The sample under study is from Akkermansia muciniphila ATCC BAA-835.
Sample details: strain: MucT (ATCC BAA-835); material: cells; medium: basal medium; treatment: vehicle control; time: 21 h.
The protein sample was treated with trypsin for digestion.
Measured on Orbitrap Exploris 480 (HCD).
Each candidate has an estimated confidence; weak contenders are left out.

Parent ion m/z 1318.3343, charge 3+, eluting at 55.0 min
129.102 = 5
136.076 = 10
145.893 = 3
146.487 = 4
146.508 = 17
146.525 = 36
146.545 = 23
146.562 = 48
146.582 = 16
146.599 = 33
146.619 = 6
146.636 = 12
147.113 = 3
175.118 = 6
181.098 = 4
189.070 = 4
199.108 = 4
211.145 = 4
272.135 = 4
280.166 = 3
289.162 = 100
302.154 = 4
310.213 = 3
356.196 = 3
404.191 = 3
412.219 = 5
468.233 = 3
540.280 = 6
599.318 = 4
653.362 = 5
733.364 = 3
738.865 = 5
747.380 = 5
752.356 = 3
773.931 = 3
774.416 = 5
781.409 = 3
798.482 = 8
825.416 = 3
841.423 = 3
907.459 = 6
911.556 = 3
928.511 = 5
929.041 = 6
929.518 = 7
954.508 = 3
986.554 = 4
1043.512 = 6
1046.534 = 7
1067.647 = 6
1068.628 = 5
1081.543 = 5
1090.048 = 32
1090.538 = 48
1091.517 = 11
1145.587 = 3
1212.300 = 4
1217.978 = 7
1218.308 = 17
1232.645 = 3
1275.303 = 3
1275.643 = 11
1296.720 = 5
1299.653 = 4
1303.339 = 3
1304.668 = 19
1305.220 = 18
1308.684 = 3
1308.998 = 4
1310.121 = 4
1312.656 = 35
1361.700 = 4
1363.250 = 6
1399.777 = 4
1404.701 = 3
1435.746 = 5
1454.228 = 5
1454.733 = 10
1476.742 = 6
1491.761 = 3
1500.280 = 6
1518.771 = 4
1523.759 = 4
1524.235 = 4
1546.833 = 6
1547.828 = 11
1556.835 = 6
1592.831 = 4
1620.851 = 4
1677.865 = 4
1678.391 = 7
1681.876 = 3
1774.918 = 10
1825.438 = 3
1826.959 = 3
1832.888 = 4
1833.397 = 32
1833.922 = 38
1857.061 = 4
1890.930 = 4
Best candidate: EANVYRLAEVSSNIIDQCVAQGVPFGREYGGLLDNR (90%)
Elemental formula: C171H270N50O56S; Monoisotopic mass: 3951.9537 Da; Error: +6.9 ppm; Intensity explained: 30%; Bond coverage: 13 of 35; Organism: Akkermansia muciniphila; Neutral mass: 3951.981 Da
Assignments: 289.162 (y2) | 1312.656 (parent-NH3^3) | 1090.048 (y20^2) | 136.076 (Imm-Y) | 1774.918 (b16) | 1454.733 (y27^2 13C) | 1046.534 (b9) | 175.118 (y1) | 907.459 (y8) | 1476.742 (y13-NH3) | 747.380 (y13^2) | 738.865 (y13-NH3^2) | 1454.228 (y27^2) | 1081.543 (y20-NH3^2) | 1832.888 (b34^2) | 1518.771 (y28^2) | 272.135 (y2-NH3) | 1523.759 (b28^2) | 1592.831 (y14) | 1145.587 (b10) | 825.416 (y15^2) | 1232.645 (b11) | 1404.701 (y26^2) | 356.196 (internal VAQG) | 404.191 (y3) | 733.364 (b6)